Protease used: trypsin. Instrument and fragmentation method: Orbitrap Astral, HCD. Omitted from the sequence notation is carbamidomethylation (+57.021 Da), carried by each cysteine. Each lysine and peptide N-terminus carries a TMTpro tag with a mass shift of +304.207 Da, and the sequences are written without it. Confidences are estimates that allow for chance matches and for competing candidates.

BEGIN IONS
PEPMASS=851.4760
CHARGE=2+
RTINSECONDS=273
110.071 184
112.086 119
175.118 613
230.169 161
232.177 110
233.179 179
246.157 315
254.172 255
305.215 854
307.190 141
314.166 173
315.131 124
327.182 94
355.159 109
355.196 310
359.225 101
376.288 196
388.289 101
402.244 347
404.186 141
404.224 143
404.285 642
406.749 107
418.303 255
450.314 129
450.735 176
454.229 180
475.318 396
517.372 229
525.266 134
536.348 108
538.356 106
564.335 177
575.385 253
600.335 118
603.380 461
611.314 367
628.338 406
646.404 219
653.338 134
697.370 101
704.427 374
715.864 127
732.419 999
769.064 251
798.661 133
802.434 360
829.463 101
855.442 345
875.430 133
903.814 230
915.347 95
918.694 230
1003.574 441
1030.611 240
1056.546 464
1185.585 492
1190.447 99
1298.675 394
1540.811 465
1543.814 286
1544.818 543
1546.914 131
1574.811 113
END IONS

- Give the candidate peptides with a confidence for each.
  VLEAGTQAPEGVAR, high

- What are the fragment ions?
  immonium R-NH3	112.09
y1	175.12
y2	246.16
tag ion	305.22
internal-APEG	355.16
a1	376.29
y4	402.24
b1	404.29
internal-PEGVA	454.23
b2	517.37
y6-NH3	611.31
y6	628.34
b3	646.40
b7	1003.57
y11	1056.55
y12	1185.59
y13	1298.68